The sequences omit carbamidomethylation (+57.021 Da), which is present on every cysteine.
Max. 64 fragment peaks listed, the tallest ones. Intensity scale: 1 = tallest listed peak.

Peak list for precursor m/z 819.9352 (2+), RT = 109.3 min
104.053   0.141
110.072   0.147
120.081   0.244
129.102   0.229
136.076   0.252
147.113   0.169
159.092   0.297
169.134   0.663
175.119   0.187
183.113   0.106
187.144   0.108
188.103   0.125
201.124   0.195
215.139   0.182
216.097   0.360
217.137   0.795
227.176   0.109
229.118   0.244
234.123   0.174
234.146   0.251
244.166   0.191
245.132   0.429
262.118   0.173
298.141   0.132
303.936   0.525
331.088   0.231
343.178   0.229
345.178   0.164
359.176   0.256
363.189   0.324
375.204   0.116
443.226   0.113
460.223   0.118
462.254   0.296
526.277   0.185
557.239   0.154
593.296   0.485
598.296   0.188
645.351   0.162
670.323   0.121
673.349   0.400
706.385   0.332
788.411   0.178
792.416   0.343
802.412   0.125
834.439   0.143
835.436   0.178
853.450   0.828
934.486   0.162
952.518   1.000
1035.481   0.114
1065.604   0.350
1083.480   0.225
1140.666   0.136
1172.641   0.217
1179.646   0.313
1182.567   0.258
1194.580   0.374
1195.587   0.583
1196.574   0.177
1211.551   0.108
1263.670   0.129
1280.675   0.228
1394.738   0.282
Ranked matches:
- LMNTNLVFIMVESK (prob. 0.99)
Mods: none; Chemical formula: C73H123N17O21S2; Theoretical neutral mass: 1637.8521 Da; Bond coverage: 12 of 13; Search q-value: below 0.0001; Source protein: Voltage-dependent calcium channel subunit alpha-2/delta-1 (Cacna2d1, O08532); Residues: 1008-1021; Taxon: Mus musculus; Measured neutral mass: 1637.856 Da; Stretches of unproven order: L1-M2
Ion assignments:
y1: 147.113
y2: 234.146
y3: 363.189
y4: 462.254
y5: 593.296
y6: 706.385
y7: 853.450
y8: 952.518
y9: 1065.604
y10: 1179.646
y12: 1394.738
b2: 245.132
b3: 359.176
b4: 460.223
y1-H2O: 129.102
y3-H2O: 345.178
y7-H2O: 835.436
y11-NH3: 1263.670
b5-NH3: 557.239
b6-NH3: 670.323
a2: 217.137
int(NT-CO): 188.103
int(VE-CO): 201.124
int(NT): 216.097
int(VE): 229.118
int(NTNL): 443.226
imm. M: 104.053
imm. F: 120.081

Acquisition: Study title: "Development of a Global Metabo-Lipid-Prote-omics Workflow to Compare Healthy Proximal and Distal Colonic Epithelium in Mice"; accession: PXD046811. The analysed material came from Mus musculus. Experimental condition: genotype: wild type; health: healthy. Peptides were generated by digestion with trypsin. Spectra were acquired by HCD fragmentation; the instrument was Q Exactive HF-X.